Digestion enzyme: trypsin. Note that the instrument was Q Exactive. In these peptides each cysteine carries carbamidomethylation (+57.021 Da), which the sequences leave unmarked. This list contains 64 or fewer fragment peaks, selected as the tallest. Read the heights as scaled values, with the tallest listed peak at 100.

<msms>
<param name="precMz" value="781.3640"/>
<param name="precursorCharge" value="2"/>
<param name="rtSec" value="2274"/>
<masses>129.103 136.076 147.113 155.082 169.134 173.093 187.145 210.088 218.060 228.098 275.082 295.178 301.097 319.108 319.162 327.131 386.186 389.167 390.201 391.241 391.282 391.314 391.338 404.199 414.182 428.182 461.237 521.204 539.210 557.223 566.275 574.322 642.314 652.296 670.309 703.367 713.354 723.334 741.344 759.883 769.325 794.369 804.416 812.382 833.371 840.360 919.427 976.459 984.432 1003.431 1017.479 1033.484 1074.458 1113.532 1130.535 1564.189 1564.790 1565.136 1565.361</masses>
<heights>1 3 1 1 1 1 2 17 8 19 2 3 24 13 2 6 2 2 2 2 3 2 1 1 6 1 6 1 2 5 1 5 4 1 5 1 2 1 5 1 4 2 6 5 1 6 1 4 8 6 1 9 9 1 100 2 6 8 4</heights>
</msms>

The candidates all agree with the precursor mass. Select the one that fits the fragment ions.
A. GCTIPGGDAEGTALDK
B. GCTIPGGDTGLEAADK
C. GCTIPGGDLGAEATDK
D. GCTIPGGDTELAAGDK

The peptide is GCTIPGGDTELAAGDK (D).

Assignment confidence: high
Annotated peaks:
m/z 129.103: y1-H2O
m/z 147.113: y1
m/z 155.082: internal-PG
m/z 218.060: b2
m/z 301.097: b3-H2O
m/z 319.108: b3
m/z 319.162: y3
m/z 327.131: internal-PGGD
m/z 390.201: y4
m/z 414.182: b4-H2O
m/z 428.182: internal-PGGDT
m/z 461.237: y5
m/z 557.223: internal-PGGDTE
m/z 574.322: y6
m/z 703.367: y7
m/z 804.416: y8
m/z 976.459: y10
m/z 1033.484: y11
m/z 1130.535: y12